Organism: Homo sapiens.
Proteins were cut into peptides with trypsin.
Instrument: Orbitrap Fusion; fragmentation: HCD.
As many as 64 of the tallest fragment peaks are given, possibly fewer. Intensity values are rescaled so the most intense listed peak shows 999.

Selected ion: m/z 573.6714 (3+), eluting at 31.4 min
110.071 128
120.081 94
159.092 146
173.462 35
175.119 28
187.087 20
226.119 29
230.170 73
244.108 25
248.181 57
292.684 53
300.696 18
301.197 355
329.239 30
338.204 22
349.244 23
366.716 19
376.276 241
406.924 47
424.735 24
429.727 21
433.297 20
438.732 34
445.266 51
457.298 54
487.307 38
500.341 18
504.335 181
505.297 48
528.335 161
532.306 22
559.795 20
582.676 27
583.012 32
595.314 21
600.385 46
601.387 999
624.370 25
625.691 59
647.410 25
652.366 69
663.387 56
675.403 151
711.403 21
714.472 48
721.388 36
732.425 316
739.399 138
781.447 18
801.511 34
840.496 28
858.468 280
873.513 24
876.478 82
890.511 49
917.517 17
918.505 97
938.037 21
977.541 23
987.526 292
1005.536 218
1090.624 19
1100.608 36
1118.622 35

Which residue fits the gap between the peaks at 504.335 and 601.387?
Delta = 97.052; match: proline (P) (residue mass 97.053).

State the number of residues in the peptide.
11 residues in total.

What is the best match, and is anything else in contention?
[+229.1629]-VQAFGWSLPQK[+229.1629] [confident, 99%]

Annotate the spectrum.
376.276: y_1, 504.335: y_2, 601.387: y_3, 301.197: y_3^2+, 714.472: y_4, 801.511: y_5, 329.239: b_1, 457.298: b_2, 528.335: b_3, 675.403: b_4, 732.425: b_5, 918.505: b_6, 1005.536: b_7, 1118.622: b_8, 487.307: y_2-17, 292.684: y_3-17^2+, 987.526: b_7-18, 1100.608: b_8-18, 500.341: a_3, 647.410: a_4, 890.511: a_6, 977.541: a_7, 1090.624: a_8, 226.119: internal PQ, 244.108: internal GW, 120.081: imm(F), 159.092: imm(W), 230.170: whole tag

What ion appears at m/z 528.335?
The ion observed at m/z 528.335 is b_3. It represents the first 3 residues (VQA), charge 1+.

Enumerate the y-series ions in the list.
y1, y2, y3, y4 and y5.